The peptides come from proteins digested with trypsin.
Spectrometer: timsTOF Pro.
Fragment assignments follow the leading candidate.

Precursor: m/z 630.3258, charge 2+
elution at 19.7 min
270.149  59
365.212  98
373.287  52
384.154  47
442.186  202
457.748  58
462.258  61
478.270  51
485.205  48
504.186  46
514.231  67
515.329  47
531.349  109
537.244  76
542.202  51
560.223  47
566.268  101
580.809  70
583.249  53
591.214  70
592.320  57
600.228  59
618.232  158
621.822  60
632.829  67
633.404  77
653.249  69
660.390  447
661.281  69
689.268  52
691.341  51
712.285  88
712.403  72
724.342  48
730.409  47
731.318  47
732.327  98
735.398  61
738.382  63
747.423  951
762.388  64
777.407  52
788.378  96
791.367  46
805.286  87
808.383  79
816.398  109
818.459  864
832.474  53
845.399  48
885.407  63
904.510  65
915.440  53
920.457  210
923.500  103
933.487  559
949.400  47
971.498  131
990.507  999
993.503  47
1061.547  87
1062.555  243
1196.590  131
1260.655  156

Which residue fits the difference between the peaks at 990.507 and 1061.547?
The peaks are 71.040 apart, matching alanine (A) with residue mass 71.037.

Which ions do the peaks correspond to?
[(531.349, "y5"), (660.390, "y6 +E"), (747.423, "y7 +S"), (818.459, "y8 +A"), (933.487, "y9 +D"), (990.507, "y10 +G"), (1061.547, "y11 +A"), (580.809, "y12++ +V"), (365.212, "y7-H2O++")]

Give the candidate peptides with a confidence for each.
[Formyl]-AVAGDASESALLK
Confidence: 0.90

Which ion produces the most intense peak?
m/z 990.507 is assigned as y10, that is, the last 10 residues (GDASESALLK), charge 1+.

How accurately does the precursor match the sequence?
theoretical_mz=630.3275; error=-2.7 ppm.

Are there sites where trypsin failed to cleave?
None present.